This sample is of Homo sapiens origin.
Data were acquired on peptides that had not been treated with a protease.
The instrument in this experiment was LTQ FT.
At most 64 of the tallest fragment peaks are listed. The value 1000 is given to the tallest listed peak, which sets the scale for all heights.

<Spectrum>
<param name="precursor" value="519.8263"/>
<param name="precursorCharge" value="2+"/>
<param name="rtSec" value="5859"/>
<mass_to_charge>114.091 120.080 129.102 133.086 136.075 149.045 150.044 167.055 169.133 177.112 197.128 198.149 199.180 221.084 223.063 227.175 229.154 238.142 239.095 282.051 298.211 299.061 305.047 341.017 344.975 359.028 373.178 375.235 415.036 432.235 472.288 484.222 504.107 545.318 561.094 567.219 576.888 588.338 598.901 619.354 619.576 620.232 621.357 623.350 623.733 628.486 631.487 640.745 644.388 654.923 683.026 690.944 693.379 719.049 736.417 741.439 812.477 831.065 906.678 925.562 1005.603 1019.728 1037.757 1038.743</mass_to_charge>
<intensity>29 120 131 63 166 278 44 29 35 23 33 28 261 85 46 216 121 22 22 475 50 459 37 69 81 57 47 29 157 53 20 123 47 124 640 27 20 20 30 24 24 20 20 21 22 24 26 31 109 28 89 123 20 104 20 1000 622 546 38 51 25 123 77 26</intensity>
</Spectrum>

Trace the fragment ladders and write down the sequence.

Charge 2+ and m/z 519.8263 put the neutral mass of the precursor at 1037.638 Da.

Here is the y series, read from the C-terminus and starting from water plus a proton (19.018):
y? 432.235: +413.217 = an unassigned stretch
y? 545.318: +113.083 = L/I
y? 644.388: +99.070 = V
y? 741.439: +97.051 = P
y? 812.477: +71.038 = A
y? 925.562: +113.085 = L/I
Step from the last y ion to MH+: 113.08 = L/I

b ions in order from the N-terminus, measured from a proton (1.007):
b2 227.175: +226.168 = a gap consistent with L/I + L/I
b3 298.211: +71.036 = A

These singly charged ions give only part of the sequence: LLAPVL(413.217 Da). Leu and Ile weigh the same, so both are written L.

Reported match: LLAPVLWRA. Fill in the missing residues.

413.217 Da is WRA, whose residues add up to 413.218.
Whole peptide: calculated 1037.639 Da, measured 1037.638.

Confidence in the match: 99%
Fragment ions: {"a2": 199.18, "b2": 227.18, "b3": 298.21, "y3": 432.24, "y4": 545.32, "y5": 644.39, "y6": 741.44, "y7": 812.48, "y8": 925.56}